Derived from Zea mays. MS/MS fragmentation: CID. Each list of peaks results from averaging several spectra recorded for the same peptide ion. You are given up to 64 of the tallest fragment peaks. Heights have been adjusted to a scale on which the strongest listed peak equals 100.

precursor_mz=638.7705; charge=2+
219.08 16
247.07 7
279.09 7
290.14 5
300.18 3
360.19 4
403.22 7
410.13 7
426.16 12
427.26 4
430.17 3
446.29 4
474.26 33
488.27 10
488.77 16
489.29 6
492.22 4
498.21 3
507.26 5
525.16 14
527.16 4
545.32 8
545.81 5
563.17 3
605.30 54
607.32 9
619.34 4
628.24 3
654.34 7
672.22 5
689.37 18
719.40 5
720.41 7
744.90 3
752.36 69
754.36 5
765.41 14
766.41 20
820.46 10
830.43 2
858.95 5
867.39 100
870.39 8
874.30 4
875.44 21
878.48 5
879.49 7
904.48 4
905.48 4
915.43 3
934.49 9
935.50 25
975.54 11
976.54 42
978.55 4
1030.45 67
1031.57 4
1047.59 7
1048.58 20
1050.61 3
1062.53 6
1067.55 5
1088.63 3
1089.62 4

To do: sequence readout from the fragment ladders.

The precursor m/z of 638.7705 at charge 2+ translates to a neutral mass of 1275.526 Da.

y ladder from the C-terminus, baseline water + proton = 19.018:
y2 290.14: +271.12 = a gap consistent with D + R
y3 403.22: +113.08 = L/I
y4 474.26: +71.04 = A
y5 605.30: +131.04 = M
y6 752.36: +147.06 = F
y7 867.39: +115.03 = D
y8 1030.45: +163.06 = Y
What remains between the final y ion and the whole peptide (MH+)? 246.08 = a gap consistent with D + M

b series (read from the N-terminus; start 1.007, a proton):
b2 247.07: +246.06 = a gap consistent with D + M
b3 410.13: +163.06 = Y
b4 525.16: +115.03 = D
b5 672.22: +147.06 = F
b7 874.30: +202.08 = a gap consistent with A + M, or C + V, or T + T
Delta mass, final b ion to full peptide (MH+ minus water): 384.22 = a gap, not read here

These singly charged ions give only part of the sequence: <246.06>YDFMAL<271.12>. Any L could be I.

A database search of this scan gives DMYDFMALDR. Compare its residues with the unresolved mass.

Gap 246.06 -> DM (246.067)
Gap 271.12 -> DR (271.128)
Whole peptide: calculated 1275.526 Da, measured 1275.526.

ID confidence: almost certain
Interpreted peaks: 219.08: a(2), 247.07: b(2), 279.09: int YD, 290.14: y(2), 403.22: y(3), 410.13: b(3), 426.16: int YDF, 474.26: y(4), 525.16: b(4), 605.30: y(5), 672.22: b(5), 752.36: y(6), 867.39: y(7), 874.30: b(7), 1030.45: y(8)